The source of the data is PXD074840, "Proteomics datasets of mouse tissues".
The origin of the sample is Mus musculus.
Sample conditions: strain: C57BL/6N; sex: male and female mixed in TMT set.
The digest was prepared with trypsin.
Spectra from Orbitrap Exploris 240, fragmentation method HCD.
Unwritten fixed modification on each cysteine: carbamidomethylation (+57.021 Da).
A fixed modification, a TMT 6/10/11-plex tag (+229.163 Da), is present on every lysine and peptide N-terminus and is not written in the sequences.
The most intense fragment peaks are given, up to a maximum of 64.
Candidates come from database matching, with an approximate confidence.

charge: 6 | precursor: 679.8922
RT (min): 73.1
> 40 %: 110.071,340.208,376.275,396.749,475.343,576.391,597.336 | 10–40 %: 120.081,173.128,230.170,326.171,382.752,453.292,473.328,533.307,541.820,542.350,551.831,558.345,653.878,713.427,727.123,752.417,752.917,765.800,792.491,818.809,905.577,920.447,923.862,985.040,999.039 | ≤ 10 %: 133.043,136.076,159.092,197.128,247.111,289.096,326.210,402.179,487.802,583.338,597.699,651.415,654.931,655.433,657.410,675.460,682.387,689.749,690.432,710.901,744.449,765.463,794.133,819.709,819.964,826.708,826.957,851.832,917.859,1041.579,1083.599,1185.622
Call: ALQHIICQLGGTVCDGEKVVEIRPGLPVTVK
Match confidence: secure, 99%
PTMs: only the fixed ones | Chemical formula: C172[13C]12H312N45[15N]3O50S2 | Calculated mass: 4073.3102 Da | Mass error: -0.2 ppm | Intensity explained: 67% | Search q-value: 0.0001 | Organism: Mus musculus | Order not shown by the fragments: A1-Q3, G16-E21, I22-P27
Ions assigned:
H immonium	110.071
C(cam) immonium	133.043
int(PV)	197.128
tag ion	230.170
int(CQ)	289.096
b4++	340.208
y1	376.275
b5++	396.749
int(ICQ)	402.179
b6++	453.292
y2	475.343
b7++	533.307
b3	542.350
y3	576.391
b8++	597.336
b9++	653.878
y10++	654.931
y10++ isotope	655.433
y4	675.460
b10++	682.387
b11++	710.901
y16+++	727.123
b12-H2O++	752.417
b12-NH3++	752.917
y17+++	765.463
y17+++ isotope	765.800
b5	792.491
y18+++	818.809
y19+++	851.832
b6	905.577